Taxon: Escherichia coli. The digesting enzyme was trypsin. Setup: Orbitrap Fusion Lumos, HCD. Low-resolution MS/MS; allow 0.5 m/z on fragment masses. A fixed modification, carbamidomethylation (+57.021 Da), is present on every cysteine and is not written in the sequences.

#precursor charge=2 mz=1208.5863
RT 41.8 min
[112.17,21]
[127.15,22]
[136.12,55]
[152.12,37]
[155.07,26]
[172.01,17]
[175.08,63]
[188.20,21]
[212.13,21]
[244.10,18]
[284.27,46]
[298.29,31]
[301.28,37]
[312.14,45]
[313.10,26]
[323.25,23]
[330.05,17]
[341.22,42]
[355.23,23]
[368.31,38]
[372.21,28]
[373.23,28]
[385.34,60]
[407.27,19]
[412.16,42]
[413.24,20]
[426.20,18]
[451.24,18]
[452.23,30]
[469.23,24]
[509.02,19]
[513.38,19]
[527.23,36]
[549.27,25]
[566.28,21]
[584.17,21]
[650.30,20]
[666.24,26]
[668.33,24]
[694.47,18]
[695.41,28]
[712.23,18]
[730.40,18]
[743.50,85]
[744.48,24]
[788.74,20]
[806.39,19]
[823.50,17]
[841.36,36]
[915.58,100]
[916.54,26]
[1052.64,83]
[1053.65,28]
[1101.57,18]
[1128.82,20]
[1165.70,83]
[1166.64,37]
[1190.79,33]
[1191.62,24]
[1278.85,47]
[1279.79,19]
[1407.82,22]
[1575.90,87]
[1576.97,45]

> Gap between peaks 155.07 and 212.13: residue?
Difference 57.06, in line with glycine (G) (residue mass 57.02).

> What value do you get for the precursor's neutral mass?
2415.158 Da, the result of (m/z minus 1.00728) times 2.

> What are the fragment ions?
  127.15 a2
  155.07 b2
  175.08 y1
  212.13 b3
  323.25 b4-H2O
  341.22 b4
  368.31 y3-NH3
  385.34 y3
  451.24 b5-H2O
  452.23 b5-NH3
  469.23 b5
  513.38 y4
  566.28 b6-H2O
  584.17 b6
  695.41 b7-H2O or y12-H2O²⁺
  743.50 y6
  744.48 y6 isotope
  788.74 y14²⁺
  823.50 b8-H2O
  841.36 b8
  915.58 y8
  916.54 y8 isotope
  1052.64 y9
  1053.65 y9 isotope
  1165.70 y10
  1166.64 y10 isotope
  1278.85 y11
  1279.79 y11 isotope
  1407.82 y12
  1575.90 y14
  1576.97 y14 isotope

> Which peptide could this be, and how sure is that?
GPGEQDEQPAEILHGDMVQPLR [98%]

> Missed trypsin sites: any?
None were missed.